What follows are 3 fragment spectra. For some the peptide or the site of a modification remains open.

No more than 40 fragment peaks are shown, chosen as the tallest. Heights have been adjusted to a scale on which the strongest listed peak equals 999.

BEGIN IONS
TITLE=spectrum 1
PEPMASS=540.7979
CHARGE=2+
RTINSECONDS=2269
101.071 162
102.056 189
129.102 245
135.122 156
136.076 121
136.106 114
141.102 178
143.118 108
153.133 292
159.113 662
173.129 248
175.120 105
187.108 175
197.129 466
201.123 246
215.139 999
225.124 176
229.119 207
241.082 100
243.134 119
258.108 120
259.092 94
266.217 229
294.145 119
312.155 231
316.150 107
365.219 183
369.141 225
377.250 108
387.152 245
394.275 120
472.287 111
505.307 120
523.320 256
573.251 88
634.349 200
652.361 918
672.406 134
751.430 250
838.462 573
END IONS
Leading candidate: ELSVEEQIK[Label:13C(6)]
Posterior probability: 99%
Lower-ranked matches: -
Elemental formula: C40[13C]6H79N11O18 | Theoretical neutral mass: 1079.5806 Da | Protein match: LIM domain and actin-binding protein 1 (Lima1, Q9ERG0) | Organism: Mus musculus | Order taken from the database: E1-L2
Fragment assignments: {"101.071": "Imm-Q", "102.056": "a1", "135.122": "y1-H2O", "136.106": "y1-NH3", "153.133": "y1", "159.113": "int. SV-CO", "173.129": "int. LS-CO", "187.108": "int. SV", "201.123": "int. LS", "215.139": "a2", "225.124": "b2-H2O", "229.119": "int. VE", "241.082": "int. EE-H2O", "243.134": "b2", "258.108": "int. EQ", "259.092": "int. EE", "266.217": "y2", "312.155": "b3-H2O", "316.150": "int. SVE", "369.141": "int. EEQ-H2O", "377.250": "y3-NH3", "387.152": "int. EEQ", "394.275": "y3", "505.307": "y4-H2O", "523.320": "y4", "634.349": "y5-H2O", "652.361": "y5", "751.430": "y6", "838.462": "y7"}

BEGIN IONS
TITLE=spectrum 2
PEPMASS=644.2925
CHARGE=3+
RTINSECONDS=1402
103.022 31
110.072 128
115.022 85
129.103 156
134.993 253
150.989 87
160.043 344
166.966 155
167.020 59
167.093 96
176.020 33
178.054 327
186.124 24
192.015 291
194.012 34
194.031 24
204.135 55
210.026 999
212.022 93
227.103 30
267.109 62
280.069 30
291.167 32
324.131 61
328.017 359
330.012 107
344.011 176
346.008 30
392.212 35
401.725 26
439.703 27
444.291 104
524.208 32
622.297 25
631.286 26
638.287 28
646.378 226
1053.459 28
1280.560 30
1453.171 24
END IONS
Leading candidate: [Carbamidomethyl]-HEAEKPETSENTETSGK
Posterior probability: 15%
Lower-ranked matches: H[Carbamidomethyl]EAEKPETSENTETSGK - 15%; HE[Carbamidomethyl]AEKPETSENTETSGK - 5%; none of these - 65%
The fragments leave the site open.
Fragment assignments for the first candidate: {"110.072": "Imm-H", "129.103": "y1-H2O", "167.093": "a1", "186.124": "y2-H2O", "204.135": "y2", "291.167": "y3", "324.131": "b2", "392.212": "y4", "439.703": "b7 2+", "524.208": "b4", "622.297": "y6", "631.286": "y12-H2O 2+", "638.287": "prec-H2O 3+", "1053.459": "y10"}

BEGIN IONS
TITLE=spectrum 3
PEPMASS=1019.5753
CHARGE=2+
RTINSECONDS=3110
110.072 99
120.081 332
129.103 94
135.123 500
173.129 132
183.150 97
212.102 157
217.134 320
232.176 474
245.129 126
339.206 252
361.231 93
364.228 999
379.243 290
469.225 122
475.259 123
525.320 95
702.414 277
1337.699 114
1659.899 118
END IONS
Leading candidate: FPK[Label:13C(6)]PELEIQFTPLQPNK[Label:13C(6)]
Posterior probability: 90%
Lower-ranked matches: -
Elemental formula: C84[13C]12H148N22O26 | Theoretical neutral mass: 2037.1338 Da | Protein match: Kinesin-like protein KIF20B (Kif20b, Q80WE4) | Organism: Mus musculus | Order taken from the database: F1-P2, P4-T11, P12-Q14, P15-K17
Fragment assignments: {"120.081": "Imm-F", "135.123": "y1-H2O", "212.102": "int. PN", "217.134": "a2", "232.176": "int. PK[Label:13C(6)]", "245.129": "b2", "361.231": "b3-H2O", "364.228": "y3", "379.243": "b3", "469.225": "int. PELE", "475.259": "y4-NH3", "702.414": "y6", "1659.899": "y14"}

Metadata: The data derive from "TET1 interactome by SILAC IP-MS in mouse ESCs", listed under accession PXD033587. Sample from Mus musculus. The study asks whether TET1 has catalytic activity-independent functions at bivalent genes in mouse embryonic stem cells by mapping its protein interactome. FLAG-tagged TET1 immunoprecipitates were compared with empty-vector immunoprecipitates by SILAC, in two label-swapped biological replicates. Recorded for this sample: material: embryonic stem cells; silac mix: Tet1 FLAG IP (light) vs empty vector IP (heavy). The proteins were cleaved with trypsin. The instrument was LTQ Orbitrap Velos, and the fragmentation method was HCD.